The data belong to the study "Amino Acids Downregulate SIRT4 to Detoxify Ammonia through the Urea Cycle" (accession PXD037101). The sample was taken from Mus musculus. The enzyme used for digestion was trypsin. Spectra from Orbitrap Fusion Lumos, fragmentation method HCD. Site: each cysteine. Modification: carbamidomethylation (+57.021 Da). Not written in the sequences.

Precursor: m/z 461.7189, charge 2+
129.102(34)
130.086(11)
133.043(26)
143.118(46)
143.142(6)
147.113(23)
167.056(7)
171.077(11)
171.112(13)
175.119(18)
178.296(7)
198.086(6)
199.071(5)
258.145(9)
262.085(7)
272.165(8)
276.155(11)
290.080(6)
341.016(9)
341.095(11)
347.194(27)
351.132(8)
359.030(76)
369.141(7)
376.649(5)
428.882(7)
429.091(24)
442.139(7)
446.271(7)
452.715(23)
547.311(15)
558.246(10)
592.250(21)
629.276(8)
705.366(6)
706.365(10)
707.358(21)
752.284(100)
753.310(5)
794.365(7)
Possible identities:
  QSCTVAEK: 0.98
PTMs: only the fixed ones | Chemical formula: C36H63N11O15S | Calculated monoisotopic mass: 921.4226 Da | Bonds covered: 5 of 7 | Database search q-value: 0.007 | Source protein: Importin-4 (Ipo4, Q8VI75) | Location: 869-876
Assignments: 147.11 y1, 276.16 y2, 347.19 y3, 547.31 y5, 794.37 y7, 129.10 y1-H2O, 130.09 y1-NH3, 258.15 y2-H2O, 198.09 b2-H2O, 199.07 b2-NH3, 629.28 b6-H2O, 452.72 precursor-H2O(2+), 133.04 C(cam) immonium